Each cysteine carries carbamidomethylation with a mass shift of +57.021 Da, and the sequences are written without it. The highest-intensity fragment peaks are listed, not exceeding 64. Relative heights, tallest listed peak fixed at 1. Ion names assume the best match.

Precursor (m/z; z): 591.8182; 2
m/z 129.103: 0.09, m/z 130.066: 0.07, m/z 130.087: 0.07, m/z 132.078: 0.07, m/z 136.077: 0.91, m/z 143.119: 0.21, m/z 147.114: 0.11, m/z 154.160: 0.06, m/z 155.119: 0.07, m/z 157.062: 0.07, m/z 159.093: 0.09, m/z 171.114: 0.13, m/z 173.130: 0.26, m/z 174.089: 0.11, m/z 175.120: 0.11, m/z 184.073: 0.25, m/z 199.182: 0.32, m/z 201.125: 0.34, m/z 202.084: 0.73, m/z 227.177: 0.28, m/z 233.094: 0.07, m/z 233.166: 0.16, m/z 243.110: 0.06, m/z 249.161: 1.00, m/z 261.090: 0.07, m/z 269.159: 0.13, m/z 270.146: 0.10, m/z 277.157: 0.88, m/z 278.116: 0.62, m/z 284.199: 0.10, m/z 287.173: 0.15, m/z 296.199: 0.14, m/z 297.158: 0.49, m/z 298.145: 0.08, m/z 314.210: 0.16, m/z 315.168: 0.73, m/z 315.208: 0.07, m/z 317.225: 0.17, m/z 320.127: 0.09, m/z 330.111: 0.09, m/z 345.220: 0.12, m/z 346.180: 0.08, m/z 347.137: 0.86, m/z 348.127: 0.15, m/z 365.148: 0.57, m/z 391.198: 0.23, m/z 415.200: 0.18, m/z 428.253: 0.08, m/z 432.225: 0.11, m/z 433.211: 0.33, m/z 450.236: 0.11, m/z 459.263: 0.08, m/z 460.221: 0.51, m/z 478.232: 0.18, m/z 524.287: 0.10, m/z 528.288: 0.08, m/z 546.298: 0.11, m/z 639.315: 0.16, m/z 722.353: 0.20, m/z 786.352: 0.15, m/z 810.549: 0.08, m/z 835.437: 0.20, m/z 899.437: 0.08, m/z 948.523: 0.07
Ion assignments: 175.120 -> y1 +R, 524.287 -> y4 +TTF, 639.315 -> y5 +D, 786.352 -> y6 +M[Oxidation], 899.437 -> y7 +L, 171.114 -> b2 +GL, 284.199 -> b3 +L, 722.353 -> y6-CH4SO, 835.437 -> y7-CH4SO, 948.523 -> y8-CH4SO, 143.119 -> a2
Proposed peptide: GLLLM[Oxidation]DTTFR
Conf.: probable
Could also be: none found
Elemental formula: C52H87N13O16S
Theoretical neutral mass: 1181.6114 Da
Precursor error: +8.8 ppm
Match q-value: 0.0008
Neutral mass: 1181.622 Da

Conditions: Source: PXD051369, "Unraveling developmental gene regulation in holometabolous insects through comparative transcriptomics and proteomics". Sample from Bombyx mori. The sample: material: whole animal; time: egg, freshly laid (white); stage: egg. Digestion was done with trypsin. The measurements used Orbitrap Exploris 480 as the mass spectrometer and HCD for fragmentation.